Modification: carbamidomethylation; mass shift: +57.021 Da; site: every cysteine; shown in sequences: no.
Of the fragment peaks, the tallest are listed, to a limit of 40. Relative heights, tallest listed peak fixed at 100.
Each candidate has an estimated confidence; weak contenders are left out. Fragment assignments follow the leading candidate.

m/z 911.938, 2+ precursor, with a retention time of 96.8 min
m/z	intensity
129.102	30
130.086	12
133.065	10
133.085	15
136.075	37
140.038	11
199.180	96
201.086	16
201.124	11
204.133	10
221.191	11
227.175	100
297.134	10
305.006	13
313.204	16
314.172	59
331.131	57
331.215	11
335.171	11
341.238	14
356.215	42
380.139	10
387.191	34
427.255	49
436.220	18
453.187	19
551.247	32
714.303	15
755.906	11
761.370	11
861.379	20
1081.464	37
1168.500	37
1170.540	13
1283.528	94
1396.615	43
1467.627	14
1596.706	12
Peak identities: 204.133 [y2 +GK]; 335.171 [y3 +M]; 436.220 [y4 +T]; 551.247 [y5 +D]; 714.303 [y6 +Y]; 861.379 [y7 +F]; 1081.464 [y9 +GY]; 1168.500 [y10 +S]; 1283.528 [y11 +D]; 1396.615 [y12 +I]; 1467.627 [y13 +A]; 1596.706 [y14 +E]; 227.175 [b2 +IL]; 356.215 [b3 +E]; 427.255 [b4 +A]; 129.102 [y1-H2O]; 130.086 [y1-NH3]; 199.180 [a2]; 201.086 [int EA]; 314.172 [int LEA]; 136.075 [imm. Y]
First choice: ILEAIDSGYFYDTMGK, 0.90
Formula: C83H123N17O27S | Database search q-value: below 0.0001

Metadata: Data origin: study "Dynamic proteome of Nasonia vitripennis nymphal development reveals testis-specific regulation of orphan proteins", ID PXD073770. In terms of species, the sample is from Nasonia vitripennis. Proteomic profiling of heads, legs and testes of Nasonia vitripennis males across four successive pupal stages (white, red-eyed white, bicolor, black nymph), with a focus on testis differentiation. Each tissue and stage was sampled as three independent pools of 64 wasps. Digestion enzyme: trypsin. Instrument = Q Exactive HF.